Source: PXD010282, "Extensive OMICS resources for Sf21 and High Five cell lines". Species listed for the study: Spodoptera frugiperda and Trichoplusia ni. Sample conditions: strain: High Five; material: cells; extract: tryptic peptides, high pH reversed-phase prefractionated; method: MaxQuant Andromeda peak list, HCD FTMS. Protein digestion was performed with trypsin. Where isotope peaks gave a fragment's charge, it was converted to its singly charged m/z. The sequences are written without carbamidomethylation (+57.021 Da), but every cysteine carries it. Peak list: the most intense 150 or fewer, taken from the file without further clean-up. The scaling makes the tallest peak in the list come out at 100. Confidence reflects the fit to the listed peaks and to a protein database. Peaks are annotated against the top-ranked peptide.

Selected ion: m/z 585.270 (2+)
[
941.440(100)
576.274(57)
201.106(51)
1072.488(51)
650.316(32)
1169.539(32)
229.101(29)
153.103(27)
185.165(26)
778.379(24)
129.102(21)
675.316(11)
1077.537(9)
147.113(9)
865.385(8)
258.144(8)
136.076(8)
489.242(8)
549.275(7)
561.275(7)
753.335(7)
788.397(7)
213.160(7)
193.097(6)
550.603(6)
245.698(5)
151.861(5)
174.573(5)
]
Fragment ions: 147.113 y(1), 549.275 y(4), 650.316 y(5), 778.379 y(6), 941.440 y(7), 1072.488 y(8), 229.101 b(2), 129.102 y(1)-H2O, 258.144 y(2)-H2O, 201.106 a(2), 576.274 prec-H2O++, 1169.539 prec, 136.076 imm. Y
Call: PMYQTCIEK
Conf.: secure, 99%
Modifications: only the fixed ones
Calculated monoisotopic mass: 1168.5257 Da
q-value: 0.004
Precursor neutral mass: 1168.525 Da
Order not fixed by the main ion series: C6-E8